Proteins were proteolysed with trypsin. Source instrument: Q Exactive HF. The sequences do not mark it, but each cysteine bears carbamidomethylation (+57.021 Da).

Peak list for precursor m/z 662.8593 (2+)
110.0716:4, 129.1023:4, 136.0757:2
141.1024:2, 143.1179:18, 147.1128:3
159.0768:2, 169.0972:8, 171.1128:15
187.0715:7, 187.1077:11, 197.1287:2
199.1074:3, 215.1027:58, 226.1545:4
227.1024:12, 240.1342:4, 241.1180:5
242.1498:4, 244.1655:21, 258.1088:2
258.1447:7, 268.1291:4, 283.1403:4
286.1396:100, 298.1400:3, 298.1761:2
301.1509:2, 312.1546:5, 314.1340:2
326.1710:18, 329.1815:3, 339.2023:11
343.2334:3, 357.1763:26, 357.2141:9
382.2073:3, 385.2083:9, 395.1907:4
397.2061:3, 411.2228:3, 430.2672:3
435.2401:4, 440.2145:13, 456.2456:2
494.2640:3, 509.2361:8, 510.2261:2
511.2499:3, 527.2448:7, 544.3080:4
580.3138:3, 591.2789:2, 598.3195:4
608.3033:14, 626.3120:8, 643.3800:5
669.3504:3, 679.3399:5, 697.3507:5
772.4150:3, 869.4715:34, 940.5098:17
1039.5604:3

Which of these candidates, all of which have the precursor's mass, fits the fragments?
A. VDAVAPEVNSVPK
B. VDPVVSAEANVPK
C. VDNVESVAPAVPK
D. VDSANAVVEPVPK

Best fit: A
How many b and y ions match? 14 for A, 7 for B, 4 for C and 4 for D.

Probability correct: 99%
Fragment assignments:
y1-H2O	129.1023
int. AP-CO	141.1024
int. AV-CO	143.1179
y1	147.1128
int. DA-CO	159.0768
int. AP	169.0972
int. AV	171.1128
int. DA	187.0715
a2	187.1077
int. VP	197.1287
int. PE-CO	199.1074
b2	215.1027
y2-H2O	226.1545
int. PE	227.1024
int. AVA	242.1498
y2	244.1655
a3	258.1447
b3-H2O	268.1291
int. VNS-H2O	283.1403
b3	286.1396
int. APE	298.1400
int. VNS	301.1509
int. PEV	326.1710
int. AVAP	339.2023
y3	343.2334
int. DAVA	357.1763
a4	357.2141
b4	385.2083
int. VAPE	397.2061
y4	430.2672
y8 2+	435.2401
int. PEVN	440.2145
b5	456.2456
int. PEVNS	527.2448
y5	544.3080
int. PEVNSV	626.3120
y6	643.3800
y7	772.4150
y8	869.4715
y9	940.5098